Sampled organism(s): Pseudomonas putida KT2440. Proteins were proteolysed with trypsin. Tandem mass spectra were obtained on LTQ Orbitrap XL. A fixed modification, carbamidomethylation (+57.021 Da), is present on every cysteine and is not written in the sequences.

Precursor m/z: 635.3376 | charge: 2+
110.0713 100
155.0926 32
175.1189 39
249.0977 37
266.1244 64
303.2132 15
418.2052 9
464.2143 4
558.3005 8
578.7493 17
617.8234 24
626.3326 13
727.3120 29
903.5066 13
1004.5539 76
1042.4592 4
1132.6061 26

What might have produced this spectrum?
- HQTMLINEKR, 99%

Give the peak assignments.
110.07 (Imm-H); 175.12 (y1); 249.10 (b2-NH3); 266.12 (b2); 303.21 (y2); 558.30 (y9-NH3++); 626.33 (p-H2O++); 903.51 (y7); 1004.55 (y8); 1132.61 (y9)

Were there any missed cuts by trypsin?
1: after K9.

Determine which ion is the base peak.
You are looking at Imm-H at m/z 110.0713, which corresponds to the immonium ion of histidine.

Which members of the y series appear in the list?
y1, y2, y7, y8 and y9.

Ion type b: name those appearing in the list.
b2.